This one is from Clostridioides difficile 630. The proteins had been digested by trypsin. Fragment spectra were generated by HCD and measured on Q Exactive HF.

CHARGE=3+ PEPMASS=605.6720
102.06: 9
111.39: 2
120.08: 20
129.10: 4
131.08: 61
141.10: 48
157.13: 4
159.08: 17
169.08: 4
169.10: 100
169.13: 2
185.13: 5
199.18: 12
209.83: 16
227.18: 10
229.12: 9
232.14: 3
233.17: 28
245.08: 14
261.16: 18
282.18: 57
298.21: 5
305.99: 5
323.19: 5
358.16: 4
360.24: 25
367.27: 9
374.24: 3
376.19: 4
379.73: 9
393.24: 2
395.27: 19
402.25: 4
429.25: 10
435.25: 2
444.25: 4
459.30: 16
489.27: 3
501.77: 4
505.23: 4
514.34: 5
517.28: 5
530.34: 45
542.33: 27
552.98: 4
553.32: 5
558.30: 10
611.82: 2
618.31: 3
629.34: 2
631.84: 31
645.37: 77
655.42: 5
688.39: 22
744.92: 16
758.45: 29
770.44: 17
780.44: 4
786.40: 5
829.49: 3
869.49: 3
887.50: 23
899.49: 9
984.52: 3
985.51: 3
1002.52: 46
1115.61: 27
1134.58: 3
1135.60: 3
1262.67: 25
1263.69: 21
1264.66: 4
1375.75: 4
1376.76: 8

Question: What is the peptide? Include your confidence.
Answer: SAPAIIFIDEIDAVGRK (0.99)

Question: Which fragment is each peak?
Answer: {"y3": 360.24, "y4": 459.30, "y5": 530.34, "y6": 645.37, "y6++": 323.19, "y7": 758.45, "y7++": 379.73, "y8": 887.50, "y8++": 444.25, "y9": 1002.52, "y9++": 501.77, "y10": 1115.61, "y10++": 558.30, "y11": 1262.67, "y11++": 631.84, "y12": 1375.75, "y12++": 688.39, "y13++": 744.92, "y14++": 780.44, "y15+++": 552.98, "b2": 159.08, "y1-H2O": 129.10, "y8-H2O": 869.49, "y8-H2O++": 435.25, "y9-H2O": 984.52, "a2": 131.08, "internal-AP-CO": 141.10, "internal-AI-CO": 157.13, "internal-AP": 169.10, "internal-AI": 185.13, "internal-II-CO": 199.18, "internal-II": 227.18, "internal-ID": 229.12, "internal-IF-CO": 233.17, "internal-DE": 245.08, "internal-IF": 261.16, "internal-PAI": 282.18, "internal-AII": 298.21, "internal-IDE": 358.16, "internal-IIF": 374.24, "internal-FID": 376.19, "internal-PAII": 395.27, "internal-FIDE": 505.23, "internal-PAIIF": 542.33, "internal-PAIIFI": 655.42, "imm. E": 102.06, "imm. F": 120.08, "y15+++ isotope": 553.32}